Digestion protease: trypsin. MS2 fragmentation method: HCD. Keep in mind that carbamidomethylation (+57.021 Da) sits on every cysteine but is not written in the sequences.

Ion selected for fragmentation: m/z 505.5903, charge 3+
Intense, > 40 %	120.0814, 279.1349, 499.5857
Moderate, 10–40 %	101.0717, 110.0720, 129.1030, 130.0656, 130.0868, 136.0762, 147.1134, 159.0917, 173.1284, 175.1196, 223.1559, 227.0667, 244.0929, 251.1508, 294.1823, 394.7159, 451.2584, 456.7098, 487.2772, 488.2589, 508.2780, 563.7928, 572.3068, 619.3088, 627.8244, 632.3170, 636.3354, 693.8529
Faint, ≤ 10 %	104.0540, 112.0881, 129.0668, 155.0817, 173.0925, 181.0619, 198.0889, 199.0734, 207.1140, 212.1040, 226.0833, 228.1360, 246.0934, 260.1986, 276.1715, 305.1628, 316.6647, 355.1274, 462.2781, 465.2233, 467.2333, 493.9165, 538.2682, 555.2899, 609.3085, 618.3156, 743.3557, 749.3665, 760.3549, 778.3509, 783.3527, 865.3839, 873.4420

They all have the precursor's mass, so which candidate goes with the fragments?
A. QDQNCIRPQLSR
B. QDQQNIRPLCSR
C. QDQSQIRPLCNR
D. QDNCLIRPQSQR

QDQQNIRPLCSR, option B. Matched b and y ions per candidate: 5 for A, 10 for B, 5 for C and 4 for D.

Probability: 99%
What each peak is: 175.12: y_1; 632.32: y_5; 316.66: y_5(2+); 394.72: y_6(2+); 451.26: y_7(2+); 508.28: y_8(2+); 572.31: y_9(2+); 636.34: y_10(2+); 693.85: y_11(2+); 244.09: b_2; 563.79: y_9-NH3(2+); 627.82: y_10-NH3(2+); 226.08: b_2-H2O; 227.07: b_2-NH3; 355.13: b_3-NH3; 101.07: a_1; 499.59: precursor-H2O(3+); 112.09: imm R-NH3